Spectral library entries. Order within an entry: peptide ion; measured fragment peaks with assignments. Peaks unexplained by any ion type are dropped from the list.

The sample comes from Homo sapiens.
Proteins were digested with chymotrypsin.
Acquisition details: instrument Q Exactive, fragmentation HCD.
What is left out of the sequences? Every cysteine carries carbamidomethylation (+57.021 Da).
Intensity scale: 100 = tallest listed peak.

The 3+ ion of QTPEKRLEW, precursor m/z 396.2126
159.09 79 imm(W)
205.10 37 y1
212.10 35 b2-H2O
213.09 16 b2-NH3
316.13 13 y2-H2O
319.84 17 y7^3
390.21 33 prec-H2O^3
390.54 34 prec-H2O^3+i
470.26 18 y7-H2O^2
479.26 100 y7^2
482.76 28 b8-H2O^2
483.26 17 b8-NH3^2
491.77 14 b8^2
527.33 13 int EKRL
603.32 13 y4
731.42 34 y5
753.43 31 int PEKRLE
860.46 27 y6
Estimated probability: 99%